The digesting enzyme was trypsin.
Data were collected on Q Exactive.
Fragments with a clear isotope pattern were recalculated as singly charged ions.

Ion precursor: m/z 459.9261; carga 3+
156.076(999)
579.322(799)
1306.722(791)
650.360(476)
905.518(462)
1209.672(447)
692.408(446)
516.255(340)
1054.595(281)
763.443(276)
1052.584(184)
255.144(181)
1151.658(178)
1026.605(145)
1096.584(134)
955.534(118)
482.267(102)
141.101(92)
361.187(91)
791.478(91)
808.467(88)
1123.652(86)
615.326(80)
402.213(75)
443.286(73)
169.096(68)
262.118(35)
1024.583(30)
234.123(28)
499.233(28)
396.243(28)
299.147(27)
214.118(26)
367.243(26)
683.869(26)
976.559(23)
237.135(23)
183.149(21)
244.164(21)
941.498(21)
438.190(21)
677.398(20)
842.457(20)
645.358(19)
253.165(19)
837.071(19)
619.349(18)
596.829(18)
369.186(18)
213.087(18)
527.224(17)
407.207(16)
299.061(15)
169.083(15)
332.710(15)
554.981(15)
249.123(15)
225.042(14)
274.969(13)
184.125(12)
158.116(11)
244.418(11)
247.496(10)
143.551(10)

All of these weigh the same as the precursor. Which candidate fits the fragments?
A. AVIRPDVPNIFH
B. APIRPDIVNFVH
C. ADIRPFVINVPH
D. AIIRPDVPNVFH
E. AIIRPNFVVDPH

Chosen: B (APIRPDIVNFVH). Matching b and y ions: 2 for A, 12 for B, 3 for C, 5 for D and 2 for E.

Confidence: 99%
Fragment assignments: y1 (156.076) | y2 (255.144) | y3 (402.213) | y4 (516.255) | y5 (615.326) | y9 (1096.584) | y10 (1209.672) | y11 (1306.722) | b2 (169.096) | b6 (650.360) | b7 (763.443) | b9 (976.559) | y2-H2O (237.135) | y4-NH3 (499.233) | y10-NH3++ (596.829) | y11-NH3++ (645.358) | a2 (141.101) | int PD (213.087) | int VN (214.118) | int NF-CO (234.123) | int NF (262.118) | int VNF (361.187) | int PIR (367.243) | int RPD (369.186) | int PIRPD (579.322) | int PIRPDI (692.408)